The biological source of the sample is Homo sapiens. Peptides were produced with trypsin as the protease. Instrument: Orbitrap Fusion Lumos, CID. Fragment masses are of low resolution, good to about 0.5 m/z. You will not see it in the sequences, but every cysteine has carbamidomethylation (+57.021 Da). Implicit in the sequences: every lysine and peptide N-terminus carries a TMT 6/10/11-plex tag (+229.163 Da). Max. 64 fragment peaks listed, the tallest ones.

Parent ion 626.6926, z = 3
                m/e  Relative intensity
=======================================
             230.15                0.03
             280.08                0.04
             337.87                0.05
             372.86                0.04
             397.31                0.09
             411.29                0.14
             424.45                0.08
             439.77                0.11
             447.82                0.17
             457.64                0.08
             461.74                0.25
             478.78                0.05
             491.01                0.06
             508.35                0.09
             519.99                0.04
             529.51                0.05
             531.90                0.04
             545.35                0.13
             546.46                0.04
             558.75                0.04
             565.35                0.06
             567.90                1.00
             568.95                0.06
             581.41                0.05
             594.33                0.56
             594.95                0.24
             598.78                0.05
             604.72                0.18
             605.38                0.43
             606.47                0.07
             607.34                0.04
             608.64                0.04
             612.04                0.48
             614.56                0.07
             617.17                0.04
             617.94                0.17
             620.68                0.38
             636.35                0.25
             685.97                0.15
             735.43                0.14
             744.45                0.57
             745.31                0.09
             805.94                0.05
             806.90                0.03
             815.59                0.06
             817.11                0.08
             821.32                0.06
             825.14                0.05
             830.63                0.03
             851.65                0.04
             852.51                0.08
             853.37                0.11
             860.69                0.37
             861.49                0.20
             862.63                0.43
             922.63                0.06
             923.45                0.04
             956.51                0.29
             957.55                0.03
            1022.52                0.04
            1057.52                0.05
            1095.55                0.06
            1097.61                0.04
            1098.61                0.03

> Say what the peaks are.
337.87: b2^2
372.86: y6^2
411.29: b3^2
461.74: b4^2
478.78: y8^2
508.35: y4
529.51: y9^2
545.35: b10^3
567.90: b6^2
620.68: prec-H2O^3
636.35: b7^2
685.97: b8^2
735.43: b9^2
744.45: y6
745.31: y6 iso1
817.11: b10^2
852.51: b11^2
922.63: b4
923.45: b4 iso1
956.51: y8
957.55: y8 iso1
1057.52: y9

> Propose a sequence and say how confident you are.
KSFTPDHVVYAR
Conf.: 0.99

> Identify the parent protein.
Caveolae-associated protein 1 (CAVIN1, Q6NZI2), residues 299 to 310.